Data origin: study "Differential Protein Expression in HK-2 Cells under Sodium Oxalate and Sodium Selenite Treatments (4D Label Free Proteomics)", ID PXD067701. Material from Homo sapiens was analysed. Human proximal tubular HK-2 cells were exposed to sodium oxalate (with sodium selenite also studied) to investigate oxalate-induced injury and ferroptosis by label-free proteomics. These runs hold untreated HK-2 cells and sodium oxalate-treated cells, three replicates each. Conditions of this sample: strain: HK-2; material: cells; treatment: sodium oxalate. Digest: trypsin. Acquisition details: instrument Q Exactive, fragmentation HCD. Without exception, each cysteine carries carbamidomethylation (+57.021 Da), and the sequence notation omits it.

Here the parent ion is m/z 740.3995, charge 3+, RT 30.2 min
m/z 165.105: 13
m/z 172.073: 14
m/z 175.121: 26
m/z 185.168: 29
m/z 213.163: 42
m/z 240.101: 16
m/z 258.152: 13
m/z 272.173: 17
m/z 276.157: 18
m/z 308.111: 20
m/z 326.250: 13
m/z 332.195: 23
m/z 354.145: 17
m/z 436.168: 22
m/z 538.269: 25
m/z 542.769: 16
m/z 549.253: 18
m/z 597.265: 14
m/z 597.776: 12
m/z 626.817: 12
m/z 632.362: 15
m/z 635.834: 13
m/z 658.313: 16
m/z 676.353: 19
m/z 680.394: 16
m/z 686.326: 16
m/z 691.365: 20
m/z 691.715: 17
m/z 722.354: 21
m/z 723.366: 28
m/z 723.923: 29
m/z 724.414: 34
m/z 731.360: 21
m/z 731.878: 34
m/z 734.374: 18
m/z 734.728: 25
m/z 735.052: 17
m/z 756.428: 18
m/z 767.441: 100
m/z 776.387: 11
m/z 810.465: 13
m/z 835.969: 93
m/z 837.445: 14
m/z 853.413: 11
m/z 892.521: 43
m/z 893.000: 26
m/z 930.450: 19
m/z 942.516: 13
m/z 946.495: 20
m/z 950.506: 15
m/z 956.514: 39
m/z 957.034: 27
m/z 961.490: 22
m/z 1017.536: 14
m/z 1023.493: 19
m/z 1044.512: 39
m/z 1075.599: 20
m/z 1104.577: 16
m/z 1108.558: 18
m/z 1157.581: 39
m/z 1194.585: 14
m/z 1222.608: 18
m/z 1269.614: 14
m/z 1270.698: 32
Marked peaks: 175.121 y1, 272.173 y5^2, 680.394 y14^2, 723.923 y15^2, 767.441 y16^2, 835.969 y17^2, 892.521 y18^2, 956.514 y19^2, 308.111 b2, 436.168 b3, 549.253 b4, 686.326 b5, 258.152 y2-H2O, 734.374 prec-H2O^3, 734.728 prec-NH3^3
Top candidate: FCQLHSSGARPPAPAVPGLTR
Confidence in the match: 0.90
Elemental formula: C97H155N31O27S; Theoretical neutral mass: 2218.1429 Da; Backbone bonds with an ion: 8 of 20; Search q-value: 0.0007; Residues whose order the peaks leave open: F1-C2, G8-V16, P17-T20